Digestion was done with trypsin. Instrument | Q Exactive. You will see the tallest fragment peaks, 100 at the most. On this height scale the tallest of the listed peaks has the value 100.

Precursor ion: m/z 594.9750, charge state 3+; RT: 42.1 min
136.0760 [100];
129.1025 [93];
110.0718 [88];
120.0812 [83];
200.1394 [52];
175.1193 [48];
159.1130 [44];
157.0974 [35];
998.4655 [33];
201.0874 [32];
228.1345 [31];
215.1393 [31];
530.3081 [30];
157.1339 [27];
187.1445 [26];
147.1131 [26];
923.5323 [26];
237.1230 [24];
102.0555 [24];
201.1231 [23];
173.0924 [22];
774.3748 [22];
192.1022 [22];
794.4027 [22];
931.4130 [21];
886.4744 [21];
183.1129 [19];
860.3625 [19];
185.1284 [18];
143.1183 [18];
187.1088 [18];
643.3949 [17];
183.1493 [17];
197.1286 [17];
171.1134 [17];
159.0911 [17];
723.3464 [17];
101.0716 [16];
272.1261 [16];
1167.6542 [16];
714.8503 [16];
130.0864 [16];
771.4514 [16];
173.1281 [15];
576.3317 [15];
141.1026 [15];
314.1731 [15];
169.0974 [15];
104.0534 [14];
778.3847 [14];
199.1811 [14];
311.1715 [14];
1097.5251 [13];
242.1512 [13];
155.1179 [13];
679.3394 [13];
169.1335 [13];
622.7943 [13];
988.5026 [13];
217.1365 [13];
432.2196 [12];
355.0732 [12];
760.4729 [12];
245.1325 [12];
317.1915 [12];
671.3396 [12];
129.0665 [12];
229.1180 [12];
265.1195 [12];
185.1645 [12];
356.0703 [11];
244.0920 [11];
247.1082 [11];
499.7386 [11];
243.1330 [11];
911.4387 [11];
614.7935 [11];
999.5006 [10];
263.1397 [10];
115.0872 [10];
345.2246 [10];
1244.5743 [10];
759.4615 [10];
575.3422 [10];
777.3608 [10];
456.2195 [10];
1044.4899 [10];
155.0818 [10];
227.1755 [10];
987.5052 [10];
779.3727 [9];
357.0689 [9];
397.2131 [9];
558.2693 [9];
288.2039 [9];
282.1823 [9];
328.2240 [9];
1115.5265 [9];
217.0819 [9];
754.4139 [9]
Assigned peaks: 175.1193 (y1 +R), 317.1915 (y3 +AA), 432.2196 (y4 +D), 774.3748 (y7 +NLD), 911.4387 (y8 +H), 456.2195 (y8^2+), 998.4655 (y9 +S), 499.7386 (y9^2+), 1097.5251 (y10 +V), 614.7935 (y11^2+ +M), 671.3396 (y12^2+ +L), 778.3847 (y14^2+ +TL), 228.1345 (b2 +NL), 265.1195 (y5-18^2+), 311.1715 (b3-18), 200.1394 (a2), 328.2240 (int LTL), 104.0534 (imm M), 110.0718 (imm H)
Candidates: {"NLTLLMVSHNLDDAAR": 0.90}
Chemical formula: C75H127N23O25S; Monoisotopic mass: 1781.9094 Da; Precursor error: -3.5 ppm; Share of listed intensity explained: 22%; Bonds covered: 10 of 15; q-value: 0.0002; Precursor neutral mass: 1781.903 Da